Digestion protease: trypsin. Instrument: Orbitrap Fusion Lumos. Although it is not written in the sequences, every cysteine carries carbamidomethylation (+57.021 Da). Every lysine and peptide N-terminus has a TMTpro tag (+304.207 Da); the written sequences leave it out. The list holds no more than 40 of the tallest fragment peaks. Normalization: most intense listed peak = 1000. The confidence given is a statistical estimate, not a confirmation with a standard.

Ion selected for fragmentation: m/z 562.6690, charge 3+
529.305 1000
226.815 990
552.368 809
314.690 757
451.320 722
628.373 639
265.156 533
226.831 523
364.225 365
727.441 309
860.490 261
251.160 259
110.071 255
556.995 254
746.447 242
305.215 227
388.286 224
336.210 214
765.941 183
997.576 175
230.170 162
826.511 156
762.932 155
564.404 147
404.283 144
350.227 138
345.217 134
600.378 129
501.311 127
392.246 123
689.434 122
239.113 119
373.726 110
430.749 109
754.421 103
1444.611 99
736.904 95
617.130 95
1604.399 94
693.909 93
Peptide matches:
#1 SHVVVNGHTK, probability 99%
Molecular formula: C62[13C]14H126N18[15N]4O20; Monoisotopic mass: 1684.9870 Da; Precursor mass error: -1.1 ppm; Observed mass: 1684.985 Da
Fragment ions: y1 451.320, y2 552.368, y3^2+ 345.217, y4 746.447, y4^2+ 373.726, y5 860.490, y5^2+ 430.749, b1 392.246, b2 529.305, b2^2+ 265.156, b3 628.373, b3^2+ 314.690, b4 727.441, b4^2+ 364.225, b5 826.511, b7 997.576, y3-18^2+ 336.210, a2 501.311, a3 600.378, precursor-17^3+ 556.995, internal HT 239.113, immonium H 110.071, cleaved tag 305.215